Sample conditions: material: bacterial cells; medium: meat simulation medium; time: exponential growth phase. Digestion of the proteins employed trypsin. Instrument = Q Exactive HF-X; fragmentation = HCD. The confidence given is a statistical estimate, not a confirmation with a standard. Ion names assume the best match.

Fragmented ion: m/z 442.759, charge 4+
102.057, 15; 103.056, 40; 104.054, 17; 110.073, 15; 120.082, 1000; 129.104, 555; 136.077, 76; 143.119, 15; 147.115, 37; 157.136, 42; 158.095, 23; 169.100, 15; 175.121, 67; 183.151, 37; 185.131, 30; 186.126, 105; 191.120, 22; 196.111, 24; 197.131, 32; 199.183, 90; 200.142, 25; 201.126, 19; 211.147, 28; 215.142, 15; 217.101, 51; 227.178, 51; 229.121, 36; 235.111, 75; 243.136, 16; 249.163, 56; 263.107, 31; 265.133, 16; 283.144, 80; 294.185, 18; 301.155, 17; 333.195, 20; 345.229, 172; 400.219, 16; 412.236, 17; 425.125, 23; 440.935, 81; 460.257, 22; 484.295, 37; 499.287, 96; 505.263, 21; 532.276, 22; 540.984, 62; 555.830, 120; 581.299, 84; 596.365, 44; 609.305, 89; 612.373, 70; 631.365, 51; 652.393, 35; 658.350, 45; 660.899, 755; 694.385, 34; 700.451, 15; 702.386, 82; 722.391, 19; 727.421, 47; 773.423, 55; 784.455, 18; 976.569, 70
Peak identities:
120.082  Imm-F
158.095  y_1-NH3
175.121  y_1
183.151  int PL-CO
186.126  int GK
197.131  int PV
199.183  int LI-CO
211.147  int PL
227.178  int LI
235.111  a_2
263.107  b_2
301.155  int DGK
333.195  y_9^3
345.229  y_3
440.935  y_12^3
460.257  y_4
499.287  y_9^2
540.984  y_15^3
555.830  y_10^2
612.373  y_11^2
660.899  y_12^2
727.421  y_7
Ranking:
1) FDGKPLINRPVADGIR - 99%
Modifications: none | Molecular formula: C79H130N24O22 | Theoretical neutral mass: 1766.9792 Da | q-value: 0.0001 | Stretches of unproven order: G3-K4, N8-R9, P10-A12, G14-I15